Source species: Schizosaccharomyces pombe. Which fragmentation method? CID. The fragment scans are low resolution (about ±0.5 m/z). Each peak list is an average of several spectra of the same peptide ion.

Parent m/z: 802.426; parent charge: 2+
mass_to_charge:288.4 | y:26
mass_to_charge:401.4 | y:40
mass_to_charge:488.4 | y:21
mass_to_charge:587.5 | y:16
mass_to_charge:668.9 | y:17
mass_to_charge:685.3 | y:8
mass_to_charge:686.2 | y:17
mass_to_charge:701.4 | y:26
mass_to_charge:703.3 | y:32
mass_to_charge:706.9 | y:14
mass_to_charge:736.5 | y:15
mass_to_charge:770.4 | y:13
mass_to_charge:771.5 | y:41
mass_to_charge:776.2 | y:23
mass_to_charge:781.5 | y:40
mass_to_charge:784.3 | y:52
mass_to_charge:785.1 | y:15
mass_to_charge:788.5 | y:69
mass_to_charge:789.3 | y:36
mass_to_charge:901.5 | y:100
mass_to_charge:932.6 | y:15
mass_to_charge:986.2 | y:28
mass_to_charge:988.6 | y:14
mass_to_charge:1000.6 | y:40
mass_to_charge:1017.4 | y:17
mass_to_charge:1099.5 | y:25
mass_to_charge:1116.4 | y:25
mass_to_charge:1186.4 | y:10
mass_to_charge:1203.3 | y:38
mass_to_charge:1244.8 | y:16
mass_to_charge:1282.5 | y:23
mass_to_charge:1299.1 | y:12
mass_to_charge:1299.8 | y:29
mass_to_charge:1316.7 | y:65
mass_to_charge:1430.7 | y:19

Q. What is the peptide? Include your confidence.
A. SSWENVISNVSILR
Confidence: 0.99

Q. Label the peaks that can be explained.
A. y8 at 901.5, y7 at 788.5, b12 at 1316.7, y9 at 1000.6, y3 at 401.4, b11 at 1203.3, b6 at 703.3, b12-NH3 at 1299.8, y6 at 701.4, y2 at 288.4, b10 at 1116.4, b10-NH3 at 1099.5, y4 at 488.4, b9 at 1017.4, b6-NH3 at 686.2, y5 at 587.5, y7-H2O at 770.4, b11-NH3 at 1186.4, b6-H2O at 685.3

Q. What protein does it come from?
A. Hydroxamate-type ferrichrome siderophore peptide synthetase (sib1, Q9P7T1), residues 2325 to 2338.